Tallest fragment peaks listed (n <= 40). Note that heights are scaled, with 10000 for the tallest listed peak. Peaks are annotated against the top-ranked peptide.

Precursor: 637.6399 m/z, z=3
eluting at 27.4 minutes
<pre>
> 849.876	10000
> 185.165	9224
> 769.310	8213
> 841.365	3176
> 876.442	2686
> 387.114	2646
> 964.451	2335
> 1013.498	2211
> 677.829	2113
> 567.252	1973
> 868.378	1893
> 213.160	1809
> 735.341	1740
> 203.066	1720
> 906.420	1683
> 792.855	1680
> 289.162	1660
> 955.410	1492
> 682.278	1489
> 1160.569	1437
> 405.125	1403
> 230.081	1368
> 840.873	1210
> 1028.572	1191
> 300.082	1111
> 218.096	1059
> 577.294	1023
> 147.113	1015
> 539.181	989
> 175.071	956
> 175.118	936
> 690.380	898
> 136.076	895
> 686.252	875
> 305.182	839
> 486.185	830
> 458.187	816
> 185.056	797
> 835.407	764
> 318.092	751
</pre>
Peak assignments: 147.113 y1; 305.182 y3; 577.294 y6; 690.380 y7; 876.442 y9; 1013.498 y10; 1160.569 y11; 677.829 y13^2+; 735.341 y14^2+; 792.855 y15^2+; 849.876 y16^2+; 906.420 y17^2+; 213.160 b2; 840.873 y16-H2O^2+; 841.365 y16-NH3^2+; 185.165 a2; 458.187 INDD internal
Suggested sequence: VINDDGHFHGELSNAGTK
Estimated confidence: very high, 99%
Modifications: none | Matched intensity: 54% | Protein: Thioredoxin-like protein 1 (100114636, A0A7M7LK12) | Residues: 6-23 | Protein's organism: Nasonia vitripennis | Residues whose order the peaks leave open: G6-H7, G10-E11, S13-A15, G16-T17
Likely also present: DSDSVSDYDGGR, 2+, precursor 636.75. Ions: 175.118 y1; 203.066 b2; 289.162 y3; 318.092 b3; 405.125 b4; 567.252 y5; 682.278 y6; 769.310 y7; 868.378 y8; 955.410 y9

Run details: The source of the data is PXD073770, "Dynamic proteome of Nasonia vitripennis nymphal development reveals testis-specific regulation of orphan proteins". Source organism: Nasonia vitripennis. Proteolytic enzyme: trypsin. The data come from Q Exactive HF.